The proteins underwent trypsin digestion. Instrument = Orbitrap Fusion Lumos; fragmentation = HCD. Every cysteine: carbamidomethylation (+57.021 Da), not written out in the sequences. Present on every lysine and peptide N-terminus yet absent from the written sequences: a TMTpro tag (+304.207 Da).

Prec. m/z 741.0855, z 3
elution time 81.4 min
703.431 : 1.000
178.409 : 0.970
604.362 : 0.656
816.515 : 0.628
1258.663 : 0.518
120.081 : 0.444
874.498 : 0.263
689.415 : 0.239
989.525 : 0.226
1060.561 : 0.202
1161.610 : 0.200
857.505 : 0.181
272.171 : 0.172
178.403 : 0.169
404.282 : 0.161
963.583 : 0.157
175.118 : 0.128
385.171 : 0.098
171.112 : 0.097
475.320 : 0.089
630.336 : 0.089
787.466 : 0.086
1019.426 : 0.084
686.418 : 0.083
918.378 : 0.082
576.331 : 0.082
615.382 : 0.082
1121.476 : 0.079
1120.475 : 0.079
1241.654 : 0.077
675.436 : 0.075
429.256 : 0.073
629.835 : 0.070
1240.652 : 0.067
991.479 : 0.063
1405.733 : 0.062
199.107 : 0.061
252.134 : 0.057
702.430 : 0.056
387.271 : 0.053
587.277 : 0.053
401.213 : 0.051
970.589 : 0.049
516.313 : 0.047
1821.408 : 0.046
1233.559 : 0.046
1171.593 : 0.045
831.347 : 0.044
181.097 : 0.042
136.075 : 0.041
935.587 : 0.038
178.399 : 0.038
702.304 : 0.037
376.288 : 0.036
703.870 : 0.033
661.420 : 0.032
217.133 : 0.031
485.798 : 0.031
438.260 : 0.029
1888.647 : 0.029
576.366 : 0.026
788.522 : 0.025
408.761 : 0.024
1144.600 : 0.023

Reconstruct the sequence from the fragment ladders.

A neutral mass of 2220.235 Da follows from the precursor at m/z 741.0855 with charge 3+.

y series (read from the C-terminus; start 19.018, water plus a proton):
y1 175.118: +156.100 = R
y3 387.271: +212.153 = a gap that could be L/I + V
y4 516.313: +129.042 = E
y5 615.382: +99.069 = V
y6 686.418: +71.036 = A
y7 787.466: +101.048 = T
y8 874.498: +87.032 = S
y9 989.525: +115.027 = D
y10 1060.561: +71.036 = A
y11 1161.610: +101.049 = T
y12 1258.663: +97.053 = P
y13 1405.733: +147.070 = F
What remains between the final y ion and the whole peptide (MH+)? 815.51 = residues left unassigned

b fragments, read from the N-terminus, starting with one proton (1.007):
b1 404.282: +403.275 = V with the terminal +304.21
b2 475.320: +71.038 = A
b3 604.362: +129.042 = E
b4 703.431: +99.069 = V
b5 816.515: +113.084 = L/I
b6 963.583: +147.068 = F

Partial sequence: VAEVLFPTADSTAVE<gap 212.153>R. I and L are not distinguished.

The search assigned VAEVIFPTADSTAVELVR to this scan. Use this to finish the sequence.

Gap 212.153 -> LV (212.152)
The whole peptide comes to 2220.233 Da, against 2220.235 measured.

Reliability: 0.99
Ion assignments:
  175.118 y1
  387.271 y3
  516.313 y4
  615.382 y5
  686.418 y6
  787.466 y7
  874.498 y8
  989.525 y9
  1060.561 y10
  1161.610 y11
  1258.663 y12
  629.835 y12^2
  1405.733 y13
  404.282 b1
  475.320 b2
  604.362 b3
  703.431 b4
  816.515 b5
  963.583 b6
  1240.652 y12-H2O
  376.288 a1
  576.366 a3
  675.436 a4
  788.522 a5
  935.587 a6
  171.112 internal-AV
  181.097 internal-PT-H2O
  199.107 internal-PT
  385.171 internal-PTAD
  120.081 imm(F)
  630.336 y12^2+i
  1241.654 y12-H2O+i